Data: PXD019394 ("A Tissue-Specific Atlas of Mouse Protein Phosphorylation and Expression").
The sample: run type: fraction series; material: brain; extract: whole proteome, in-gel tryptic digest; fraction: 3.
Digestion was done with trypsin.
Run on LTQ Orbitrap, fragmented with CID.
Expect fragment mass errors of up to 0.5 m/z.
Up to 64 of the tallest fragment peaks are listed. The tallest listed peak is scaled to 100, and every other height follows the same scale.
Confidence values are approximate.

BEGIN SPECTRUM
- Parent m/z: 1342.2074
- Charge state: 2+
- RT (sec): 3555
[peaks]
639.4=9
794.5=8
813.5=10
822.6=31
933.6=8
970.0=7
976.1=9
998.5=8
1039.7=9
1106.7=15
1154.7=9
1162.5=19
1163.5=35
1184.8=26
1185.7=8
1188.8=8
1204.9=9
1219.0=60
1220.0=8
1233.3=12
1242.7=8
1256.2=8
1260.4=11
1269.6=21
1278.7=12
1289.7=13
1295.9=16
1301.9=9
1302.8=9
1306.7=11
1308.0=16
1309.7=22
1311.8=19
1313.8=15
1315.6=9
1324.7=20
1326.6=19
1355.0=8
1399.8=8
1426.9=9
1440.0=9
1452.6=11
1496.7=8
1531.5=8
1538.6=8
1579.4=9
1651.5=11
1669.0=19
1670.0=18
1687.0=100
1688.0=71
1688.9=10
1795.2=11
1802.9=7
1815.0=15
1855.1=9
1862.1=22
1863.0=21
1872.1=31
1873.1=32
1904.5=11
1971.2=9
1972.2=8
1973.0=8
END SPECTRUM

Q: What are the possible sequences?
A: LSASPQEVGKPYLESFQPNLHITK
Reliability: 99%
Not ruled out: none in contention

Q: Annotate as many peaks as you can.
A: b8-H2O (794.5); y7 (822.6); y8-NH3 (933.6); y20^2 (1163.5); y10 (1184.8); y10 iso1 (1185.7); b22^2 (1219.0); y11 (1313.8); y12 (1426.9); y14-H2O (1669.0); y14-H2O iso1 (1670.0); y14 (1687.0); y14 iso1 (1688.0); y15 (1815.0); y16-NH3 (1855.1); b17 (1862.1); b17 iso1 (1863.0); y16 (1872.1); y16 iso1 (1873.1); y17 (1971.2); y17 iso1 (1972.2)

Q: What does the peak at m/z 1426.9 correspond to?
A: The peak at m/z 1426.9 belongs to y12, i.e. the last 12 residues (LESFQPNLHITK), charge 1+.

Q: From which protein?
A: Reticulon-4 (Rtn4, Q99P72), residues 765 to 788.

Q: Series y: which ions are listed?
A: y7, y10, y11, y12, y14, y15, y16, y17 and y20.

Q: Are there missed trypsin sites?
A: It has none.